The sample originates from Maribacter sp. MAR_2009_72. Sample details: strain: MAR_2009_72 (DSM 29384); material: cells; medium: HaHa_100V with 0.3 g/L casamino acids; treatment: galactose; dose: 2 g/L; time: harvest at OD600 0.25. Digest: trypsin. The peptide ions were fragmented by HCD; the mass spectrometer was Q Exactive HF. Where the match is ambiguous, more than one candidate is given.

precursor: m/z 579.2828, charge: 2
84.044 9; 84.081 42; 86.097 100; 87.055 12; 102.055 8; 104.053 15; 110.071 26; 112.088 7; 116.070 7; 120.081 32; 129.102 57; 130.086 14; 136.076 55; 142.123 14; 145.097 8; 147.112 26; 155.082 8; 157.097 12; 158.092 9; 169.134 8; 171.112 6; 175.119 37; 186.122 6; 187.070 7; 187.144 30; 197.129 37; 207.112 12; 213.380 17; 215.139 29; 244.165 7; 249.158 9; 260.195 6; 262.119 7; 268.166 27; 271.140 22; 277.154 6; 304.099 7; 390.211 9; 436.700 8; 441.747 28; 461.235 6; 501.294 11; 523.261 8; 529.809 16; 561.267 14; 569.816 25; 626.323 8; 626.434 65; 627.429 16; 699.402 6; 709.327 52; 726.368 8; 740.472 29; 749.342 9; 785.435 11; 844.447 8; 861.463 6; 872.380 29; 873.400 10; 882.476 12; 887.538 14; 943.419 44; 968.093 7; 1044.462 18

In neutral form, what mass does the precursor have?
With 1.00728 as the proton mass, (m/z − 1.00728) × 2 = 1156.551 Da.

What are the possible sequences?
ITAYGESNFR (99%)

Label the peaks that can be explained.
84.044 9 imm(E-H2O); 84.081 42 unassigned; 86.097 100 imm(L/I); 87.055 12 imm(N); 102.055 8 imm(E); 104.053 15 unassigned; 110.071 26 unassigned; 112.088 7 imm(R-NH3); 116.070 7 unassigned; 120.081 32 imm(F); 129.102 57 unassigned; 130.086 14 unassigned; 136.076 55 imm(Y); 142.123 14 unassigned; 145.097 8 unassigned; 147.112 26 unassigned; 155.082 8 unassigned; 157.097 12 unassigned; 158.092 9 y1-NH3; 169.134 8 unassigned; 171.112 6 unassigned; 175.119 37 y1; 186.122 6 unassigned; 187.070 7 int GE; 187.144 30 a2; 197.129 37 b2-H2O; 207.112 12 unassigned; 213.380 17 unassigned; 215.139 29 b2; 244.165 7 unassigned; 249.158 9 unassigned; 260.195 6 unassigned; 262.119 7 int NF; 268.166 27 b3-H2O; 271.140 22 unassigned; 277.154 6 unassigned; 304.099 7 unassigned; 390.211 9 unassigned; 436.700 8 y7 2+; 441.747 28 unassigned; 461.235 6 unassigned; 501.294 11 unassigned; 523.261 8 y4; 529.809 16 unassigned; 561.267 14 unassigned; 569.816 25 unassigned; 626.323 8 unassigned; 626.434 65 unassigned; 627.429 16 unassigned; 699.402 6 unassigned; 709.327 52 y6; 726.368 8 unassigned; 740.472 29 unassigned; 749.342 9 unassigned; 785.435 11 unassigned; 844.447 8 unassigned; 861.463 6 unassigned; 872.380 29 y7; 873.400 10 unassigned; 882.476 12 unassigned; 887.538 14 unassigned; 943.419 44 y8; 968.093 7 unassigned; 1044.462 18 y9
Further peaks fit a co-eluting peptide: VGNFNPIIKR, 2+, precursor 579.34. Ions: 157.097 b2, 271.140 b3, 626.434 y5, 740.472 y6, 887.538 y7